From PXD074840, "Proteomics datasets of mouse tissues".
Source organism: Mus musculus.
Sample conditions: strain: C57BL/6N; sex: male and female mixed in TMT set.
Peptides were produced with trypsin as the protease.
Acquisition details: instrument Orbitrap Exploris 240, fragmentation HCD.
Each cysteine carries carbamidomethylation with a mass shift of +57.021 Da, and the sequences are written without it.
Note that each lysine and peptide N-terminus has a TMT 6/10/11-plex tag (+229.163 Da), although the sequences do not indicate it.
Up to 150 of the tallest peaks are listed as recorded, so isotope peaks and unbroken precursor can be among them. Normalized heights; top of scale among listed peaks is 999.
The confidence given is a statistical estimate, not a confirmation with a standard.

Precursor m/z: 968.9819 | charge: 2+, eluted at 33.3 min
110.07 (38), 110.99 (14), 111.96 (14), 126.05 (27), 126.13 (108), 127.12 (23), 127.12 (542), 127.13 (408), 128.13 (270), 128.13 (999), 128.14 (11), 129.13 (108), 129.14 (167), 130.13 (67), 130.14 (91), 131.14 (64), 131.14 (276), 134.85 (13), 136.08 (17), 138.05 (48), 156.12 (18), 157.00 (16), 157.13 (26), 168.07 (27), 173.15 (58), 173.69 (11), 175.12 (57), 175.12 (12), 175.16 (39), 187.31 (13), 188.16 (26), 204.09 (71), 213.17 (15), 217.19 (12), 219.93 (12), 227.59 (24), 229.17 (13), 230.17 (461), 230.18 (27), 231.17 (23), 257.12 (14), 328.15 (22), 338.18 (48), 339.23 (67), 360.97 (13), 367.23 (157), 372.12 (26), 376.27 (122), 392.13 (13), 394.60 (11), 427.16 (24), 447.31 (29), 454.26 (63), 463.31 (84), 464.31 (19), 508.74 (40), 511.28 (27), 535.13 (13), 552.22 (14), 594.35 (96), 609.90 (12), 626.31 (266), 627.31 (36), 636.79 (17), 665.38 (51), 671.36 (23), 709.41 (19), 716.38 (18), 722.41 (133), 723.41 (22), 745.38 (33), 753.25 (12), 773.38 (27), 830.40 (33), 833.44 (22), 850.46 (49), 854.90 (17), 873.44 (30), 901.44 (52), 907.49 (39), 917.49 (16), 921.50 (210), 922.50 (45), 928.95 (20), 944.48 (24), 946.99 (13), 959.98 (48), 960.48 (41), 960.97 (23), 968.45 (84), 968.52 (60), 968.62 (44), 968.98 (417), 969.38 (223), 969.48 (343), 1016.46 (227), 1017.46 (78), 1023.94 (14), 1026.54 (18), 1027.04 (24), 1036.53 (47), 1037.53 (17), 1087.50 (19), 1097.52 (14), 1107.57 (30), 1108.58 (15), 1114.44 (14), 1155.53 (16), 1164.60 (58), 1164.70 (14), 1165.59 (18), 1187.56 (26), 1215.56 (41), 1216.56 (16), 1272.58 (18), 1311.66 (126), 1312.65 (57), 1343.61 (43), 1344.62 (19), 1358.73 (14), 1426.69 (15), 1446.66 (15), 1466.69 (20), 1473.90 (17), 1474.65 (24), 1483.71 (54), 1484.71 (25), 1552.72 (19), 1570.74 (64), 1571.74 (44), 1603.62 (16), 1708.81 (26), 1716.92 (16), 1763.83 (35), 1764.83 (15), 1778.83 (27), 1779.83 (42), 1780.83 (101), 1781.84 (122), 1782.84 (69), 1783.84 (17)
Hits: {"HSGDFGADAQGAMSK": "high, 99%"}
Chemical formula: C76[13C]8H131N21[15N]2O27S; Error: -1.1 ppm; Matched intensity: 78%; Bonds covered: 14 of 14; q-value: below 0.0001; Protein: Myoglobin (Mb, P04247); Organism: Mus musculus; Order not fixed by the main ion series: none
Fragment matches:
  376.27 y1
  463.31 y2
  594.35 y3
  665.38 y4
  722.41 y5
  850.46 y6
  921.50 y7
  1036.53 y8
  1107.57 y9
  1164.60 y10
  1311.66 y11
  1426.69 y12
  1483.71 y13
  1570.74 y14
  367.23 b1
  454.26 b2
  511.28 b3
  626.31 b4
  773.38 b5
  830.40 b6
  901.44 b7
  1016.46 b8
  508.74 b8(2+)
  1087.50 b9
  1215.56 b10
  1272.58 b11
  636.79 b11(2+)
  1343.61 b12
  1474.65 b13
  833.44 y6-17
  1466.69 y13-17
  1552.72 y14-18
  339.23 a1
  745.38 a5
  873.44 a7
  1187.56 a10
  1446.66 a13
  959.98 prec-18(2+)
  968.98 prec(2+)
  257.12 internal AQG
  110.07 imm(H)
  230.17 whole tag
  126.13 reporter ion
  127.12 reporter ion
  127.12 reporter ion
  127.13 reporter ion
  128.13 reporter ion
  128.13 reporter ion
  128.14 reporter ion
  129.13 reporter ion
  129.14 reporter ion
  130.13 reporter ion
  130.14 reporter ion
  131.14 reporter ion
  131.14 reporter ion
  231.17 whole tag 13C
  464.31 y2 13C
  627.31 b4 13C
  723.41 y5 13C
  922.50 y7 13C
  960.48 prec-18(2+) 13C
  969.48 prec(2+) 13C
  1017.46 b8 13C
  1037.53 y8 13C
  1108.58 y9 13C
  1216.56 b10 13C
  1312.65 y11 13C
  1344.62 b12 13C
  1484.71 y13 13C
  1571.74 y14 13C